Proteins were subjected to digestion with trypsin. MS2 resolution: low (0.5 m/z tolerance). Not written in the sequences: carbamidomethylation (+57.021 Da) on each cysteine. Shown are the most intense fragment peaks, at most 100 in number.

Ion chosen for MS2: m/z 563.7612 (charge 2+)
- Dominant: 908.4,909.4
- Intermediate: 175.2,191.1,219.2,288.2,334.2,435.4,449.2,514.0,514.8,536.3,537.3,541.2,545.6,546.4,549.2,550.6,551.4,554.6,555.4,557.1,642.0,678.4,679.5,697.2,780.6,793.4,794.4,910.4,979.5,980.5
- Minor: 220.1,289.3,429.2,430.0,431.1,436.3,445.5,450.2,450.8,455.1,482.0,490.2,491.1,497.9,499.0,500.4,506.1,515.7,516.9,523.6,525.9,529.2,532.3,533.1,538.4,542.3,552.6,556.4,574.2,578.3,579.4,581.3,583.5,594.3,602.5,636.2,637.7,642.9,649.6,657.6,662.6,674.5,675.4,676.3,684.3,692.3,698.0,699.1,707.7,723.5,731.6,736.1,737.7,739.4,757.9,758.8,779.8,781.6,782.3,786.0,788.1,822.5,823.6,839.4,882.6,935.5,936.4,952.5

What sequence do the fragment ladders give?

Precursor m/z 563.7612, charge 2+, neutral mass 1125.508 Da.

y series, read from the C-terminus, starting from water plus a proton (19.018):
y1 175.2: +156.2 = R
y2 288.2: +113.0 = L/I
y3 435.4: +147.2 = F
y5 678.4: +243.0 = possibly D + K/Q, or E + N, or G + W, or R + S
y6 793.4: +115.0 = D
y7 908.4: +115.0 = D
y8 979.5: +71.1 = A
Remaining mass between the last y ion and MH+: 147.0 = F

From a start of one proton (1.007), the b ions read from the N-terminal end:
b2 219.2: +218.2 = possibly A + F, or A + M(+15.99), or M + S
b3 334.2: +115.0 = D
b4 449.2: +115.0 = D
b5 578.3: +129.1 = E
b6 692.3: +114.0 = N
b7 839.4: +147.1 = F
b8 952.5: +113.1 = L/I
From the end of the b ladder to the whole peptide (MH+, less water): 156.0 = R

FADDENFLR matches; calculated mass 1125.509 Da. The ladders do not distinguish L from I.

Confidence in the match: 99%
Ions assigned:
  175.2 y1
  288.2 y2
  435.4 y3
  678.4 y5
  793.4 y6
  908.4 y7
  979.5 y8
  219.2 b2
  334.2 b3
  449.2 b4
  578.3 b5
  692.3 b6
  839.4 b7
  952.5 b8
  532.3 y4-NH3
  935.5 b8-NH3
  191.1 a2
  554.6 prec-H2O²⁺
  436.3 y3 isotope
  450.2 b4 isotope
  679.5 y5 isotope
  794.4 y6 isotope
  909.4 y7 isotope
  936.4 b8-NH3 isotope
  980.5 y8 isotope